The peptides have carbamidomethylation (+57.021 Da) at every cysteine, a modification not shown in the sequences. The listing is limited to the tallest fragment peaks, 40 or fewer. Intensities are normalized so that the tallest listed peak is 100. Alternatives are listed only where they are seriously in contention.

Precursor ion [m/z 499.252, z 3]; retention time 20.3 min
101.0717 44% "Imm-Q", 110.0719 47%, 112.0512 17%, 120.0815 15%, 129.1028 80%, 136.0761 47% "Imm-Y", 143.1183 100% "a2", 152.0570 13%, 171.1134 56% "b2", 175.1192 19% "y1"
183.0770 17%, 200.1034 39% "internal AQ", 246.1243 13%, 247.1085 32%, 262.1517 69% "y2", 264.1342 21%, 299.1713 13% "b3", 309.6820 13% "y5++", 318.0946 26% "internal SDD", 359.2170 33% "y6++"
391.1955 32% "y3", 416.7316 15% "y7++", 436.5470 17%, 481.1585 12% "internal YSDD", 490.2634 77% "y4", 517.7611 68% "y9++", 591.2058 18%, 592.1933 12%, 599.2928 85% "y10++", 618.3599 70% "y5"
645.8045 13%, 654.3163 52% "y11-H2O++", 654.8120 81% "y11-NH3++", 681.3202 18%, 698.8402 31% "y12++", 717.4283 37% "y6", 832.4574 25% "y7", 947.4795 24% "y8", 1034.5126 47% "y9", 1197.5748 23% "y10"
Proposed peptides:
#1 VAQYSDDVKVESR, probability 99%
Modified residues: none; Protein match: Collagen alpha-3(VI) chain (COL6A3, P12111); Location: 877-889; Taxon: Homo sapiens; Cleavage: one end was not made by the enzyme; Order not fixed by the main ion series: none

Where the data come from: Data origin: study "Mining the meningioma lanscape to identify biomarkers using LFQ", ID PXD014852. The sample under study is from Homo sapiens. The sample: material: brain tumor tissue; clinical group: meningioma. Cleavage enzyme: trypsin. The peptide ions were fragmented by HCD; the mass spectrometer was Q Exactive.